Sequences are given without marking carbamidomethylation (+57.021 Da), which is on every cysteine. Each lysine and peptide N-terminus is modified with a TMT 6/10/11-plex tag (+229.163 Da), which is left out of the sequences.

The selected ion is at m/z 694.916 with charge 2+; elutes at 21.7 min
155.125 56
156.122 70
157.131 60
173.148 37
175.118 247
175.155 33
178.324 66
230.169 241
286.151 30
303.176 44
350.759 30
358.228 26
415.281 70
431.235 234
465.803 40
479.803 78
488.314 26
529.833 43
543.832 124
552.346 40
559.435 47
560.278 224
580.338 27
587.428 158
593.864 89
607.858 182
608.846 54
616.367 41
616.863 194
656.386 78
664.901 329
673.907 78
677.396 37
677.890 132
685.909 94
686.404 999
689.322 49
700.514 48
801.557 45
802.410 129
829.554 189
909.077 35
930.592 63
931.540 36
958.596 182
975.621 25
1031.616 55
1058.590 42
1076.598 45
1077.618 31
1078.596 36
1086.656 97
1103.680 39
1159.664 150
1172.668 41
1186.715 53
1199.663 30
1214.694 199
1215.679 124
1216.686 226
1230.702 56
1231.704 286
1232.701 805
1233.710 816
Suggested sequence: KLEEQQR
Confidence in the match: almost certain, 99%
Lower-ranked matches: none found
PTMs: only the fixed ones | Formula: C54[13C]8H107N15[15N]2O18 | Theoretical neutral mass: 1387.8189 Da | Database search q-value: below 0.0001 | Residues the ladder does not order: none
What each peak is: 175.118 is y_1 | 230.169 is intact tag | 286.151 is y_2-NH3 | 303.176 is y_2 | 431.235 is y_3 | 479.803 is b_4^2 | 543.832 is b_5^2 | 559.435 is a_1 | 560.278 is y_4 | 587.428 is b_1 | 607.858 is b_6^2 | 685.909 is prec-H2O^2 | 686.404 is prec-NH3^2 | 689.322 is y_5 | 700.514 is b_2 | 801.557 is a_3 | 802.410 is y_6 | 829.554 is b_3 | 958.596 is b_4 | 1086.656 is b_5

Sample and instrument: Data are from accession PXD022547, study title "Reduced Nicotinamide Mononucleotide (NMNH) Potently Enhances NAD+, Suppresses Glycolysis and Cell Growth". Biological source: Homo sapiens. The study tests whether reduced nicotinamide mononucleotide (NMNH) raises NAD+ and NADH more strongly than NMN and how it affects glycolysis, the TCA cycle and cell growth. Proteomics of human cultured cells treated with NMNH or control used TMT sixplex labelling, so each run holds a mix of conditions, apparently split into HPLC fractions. Recorded for this sample: material: cultured cells. enzyme=trypsin. Data were collected with HCD fragmentation on Orbitrap Fusion Lumos.